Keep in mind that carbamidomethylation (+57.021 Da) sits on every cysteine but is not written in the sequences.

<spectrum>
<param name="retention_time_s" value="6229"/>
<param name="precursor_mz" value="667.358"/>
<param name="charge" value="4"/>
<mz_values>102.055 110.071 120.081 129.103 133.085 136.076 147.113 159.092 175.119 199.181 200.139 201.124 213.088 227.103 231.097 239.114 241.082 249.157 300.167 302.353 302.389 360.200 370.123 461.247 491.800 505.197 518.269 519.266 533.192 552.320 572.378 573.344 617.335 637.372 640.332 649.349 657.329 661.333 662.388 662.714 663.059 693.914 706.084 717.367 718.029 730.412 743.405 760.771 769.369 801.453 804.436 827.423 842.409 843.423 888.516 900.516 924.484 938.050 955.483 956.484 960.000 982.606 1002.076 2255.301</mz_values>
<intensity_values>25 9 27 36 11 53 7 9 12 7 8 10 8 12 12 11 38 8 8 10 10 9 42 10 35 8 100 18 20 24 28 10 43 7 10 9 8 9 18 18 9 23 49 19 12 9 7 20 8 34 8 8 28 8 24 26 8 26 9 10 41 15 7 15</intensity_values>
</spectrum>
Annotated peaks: y5 (518.269), imm. Y (136.076), y19+++ (706.084), y6 (617.335), b3-H2O (370.123), b16-H2O++ (960.000), b2-H2O (241.082), y8 (801.453), y17++ (938.050), y9 (900.516), a1 (102.055), y16++ (888.516), b4-H2O (533.192), y1 (175.119), a2 (231.097), y4 (461.247), imm. H (110.071), y7 (730.412), y3 (360.200), y6-H2O++ (300.167), b15-H2O++ (924.484), b13++ (827.423), y18++ (1002.076)
Sequence: EEEYLQVDLQRLHLVALVGTQGR
Est. probability: 90%
Lower-ranked matches: nothing close
Calculated monoisotopic mass: 2665.4188 Da
Bonds covered: 13 of 22
Source protein: Epithelial discoidin domain-containing receptor 1 (DDR1, Q08345)
Taxon: Homo sapiens
Observed mass: 2665.403 Da

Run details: In terms of species, the sample is from Homo sapiens. Recorded for this sample: material: cultured breast cancer cells; fraction: 01. Proteolysis was carried out with trypsin. MS2 fragmentation method: HCD.